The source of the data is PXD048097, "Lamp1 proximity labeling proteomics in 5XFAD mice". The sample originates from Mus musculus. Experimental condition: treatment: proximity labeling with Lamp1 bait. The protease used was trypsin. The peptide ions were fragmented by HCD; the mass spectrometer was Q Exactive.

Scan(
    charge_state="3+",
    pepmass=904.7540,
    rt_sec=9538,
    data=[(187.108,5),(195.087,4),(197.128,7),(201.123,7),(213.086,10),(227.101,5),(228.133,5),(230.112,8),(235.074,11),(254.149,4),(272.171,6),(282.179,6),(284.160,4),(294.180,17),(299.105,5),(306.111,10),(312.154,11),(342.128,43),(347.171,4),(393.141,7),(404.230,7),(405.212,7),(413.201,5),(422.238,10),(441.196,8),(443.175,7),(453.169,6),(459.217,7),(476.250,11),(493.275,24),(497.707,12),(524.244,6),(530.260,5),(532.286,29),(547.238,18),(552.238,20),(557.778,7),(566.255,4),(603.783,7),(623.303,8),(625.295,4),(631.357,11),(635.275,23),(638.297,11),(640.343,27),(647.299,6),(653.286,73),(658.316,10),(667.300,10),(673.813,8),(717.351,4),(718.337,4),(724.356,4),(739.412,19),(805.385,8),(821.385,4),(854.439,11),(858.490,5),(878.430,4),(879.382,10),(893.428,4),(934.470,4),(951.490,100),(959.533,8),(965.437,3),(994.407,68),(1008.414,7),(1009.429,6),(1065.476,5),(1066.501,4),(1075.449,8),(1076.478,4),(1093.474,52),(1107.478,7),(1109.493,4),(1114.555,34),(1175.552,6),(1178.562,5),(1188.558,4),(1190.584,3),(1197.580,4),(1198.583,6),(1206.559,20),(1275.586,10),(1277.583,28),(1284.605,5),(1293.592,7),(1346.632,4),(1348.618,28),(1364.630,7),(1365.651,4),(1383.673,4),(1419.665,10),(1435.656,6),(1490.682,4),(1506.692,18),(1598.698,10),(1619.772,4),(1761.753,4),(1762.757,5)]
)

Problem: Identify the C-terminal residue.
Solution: Lysine (K).

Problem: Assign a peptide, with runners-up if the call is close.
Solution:
- HGEEVTPEDVLSAAM(+31.99)YPDVFAQFK, probability 0.90

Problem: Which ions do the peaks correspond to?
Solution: 195.09 [b2] | 201.12 [int VT] | 213.09 [int PD] | 227.10 [int PE] | 230.11 [int SAA] | 235.07 [int AM(+31.99)] | 294.18 [y2] | 306.11 [int AAM(+31.99)] | 312.15 [int PDV] | 342.13 [int PED] | 347.17 [int FAQ] | 393.14 [int SAAM(+31.99)] | 404.23 [y3-18] | 405.21 [y3-17] | 422.24 [y3] | 441.20 [int PEDV] | 443.18 [int TPED] | 453.17 [b4] | 476.25 [y8^2] | 493.28 [y4] | 497.71 [b9^2] | 524.24 [a5] | 530.26 [int PDVFA] | 547.24 [b10^2] | 552.24 [b5] | 557.78 [y9^2] | 603.78 [b11^2] | 625.30 [a6] | 635.28 [b6-18] | 638.30 [b12-18^2] | 640.34 [y5] | 647.30 [b12^2] | 653.29 [b6] | 658.32 [int PDVFAQ] | 673.81 [b13-18^2] | 718.34 [b14^2] | 739.41 [y6] | 854.44 [y7] | 879.38 [b8] | 934.47 [y8-17] | 951.49 [y8] | 994.41 [b9] | 1065.48 [a10] | 1093.47 [b10] | 1114.56 [y9] | 1178.56 [a11] | 1188.56 [b11-18] | 1206.56 [b11] | 1275.59 [b12-18] | 1277.58 [y10] | 1293.59 [b12] | 1348.62 [y11] | 1364.63 [b13] | 1419.67 [y12] | 1435.66 [b14] | 1506.69 [y13] | 1598.70 [b15] | 1619.77 [y14] | 1761.75 [b16] | 1762.76 [b16 isotope]

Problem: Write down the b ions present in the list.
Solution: b2, b4, b5, b6, b8, b9, b10, b11, b12, b13, b14, b15 and b16.

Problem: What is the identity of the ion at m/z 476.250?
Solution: m/z 476.250 represents y8^2, namely the last 8 residues (PDVFAQFK), charge 2+.